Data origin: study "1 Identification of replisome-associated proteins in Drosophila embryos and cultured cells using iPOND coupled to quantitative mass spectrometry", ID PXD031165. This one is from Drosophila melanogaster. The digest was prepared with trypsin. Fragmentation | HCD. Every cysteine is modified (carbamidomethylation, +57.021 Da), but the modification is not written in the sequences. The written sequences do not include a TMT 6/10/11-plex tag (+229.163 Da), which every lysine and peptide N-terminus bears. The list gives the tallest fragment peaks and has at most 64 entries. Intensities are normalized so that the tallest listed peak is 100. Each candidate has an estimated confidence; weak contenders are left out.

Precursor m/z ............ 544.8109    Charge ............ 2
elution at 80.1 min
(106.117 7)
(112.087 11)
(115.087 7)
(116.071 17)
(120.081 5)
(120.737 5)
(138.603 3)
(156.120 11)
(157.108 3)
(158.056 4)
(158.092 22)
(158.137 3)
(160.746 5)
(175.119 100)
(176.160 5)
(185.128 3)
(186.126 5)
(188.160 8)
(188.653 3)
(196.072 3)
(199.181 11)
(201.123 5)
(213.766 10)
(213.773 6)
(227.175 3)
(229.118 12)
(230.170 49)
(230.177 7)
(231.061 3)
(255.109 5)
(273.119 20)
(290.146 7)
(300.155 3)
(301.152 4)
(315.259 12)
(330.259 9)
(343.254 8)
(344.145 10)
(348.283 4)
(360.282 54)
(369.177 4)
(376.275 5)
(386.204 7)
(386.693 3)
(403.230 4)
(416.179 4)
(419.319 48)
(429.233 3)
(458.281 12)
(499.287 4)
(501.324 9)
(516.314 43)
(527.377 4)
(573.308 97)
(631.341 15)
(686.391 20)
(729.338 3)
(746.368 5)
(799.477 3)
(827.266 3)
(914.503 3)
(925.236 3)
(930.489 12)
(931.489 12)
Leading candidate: LDDLLDR [70%] or IDDLLDR [30%]
The I/L forms fit the peaks equally well.
Precursor neutral mass: 1087.607 Da
Peak labels, taking the likeliest candidate:
112.087: R-NH3 immonium
157.108: y1-H2O
158.092: y1-NH3
175.119: y1
199.181: int LL-CO
201.123: int DL-CO
227.175: int LL
229.118: int DL
230.170: intact tag
231.061: int DD
273.119: y2-NH3
290.146: y2
315.259: a1
343.254: b1
344.145: int DDL
386.204: y3-NH3
403.230: y3
458.281: b2
499.287: y4-NH3
516.314: y4
573.308: b3
631.341: y5
686.391: b4
729.338: y6-NH3
746.368: y6
799.477: b5
914.503: b6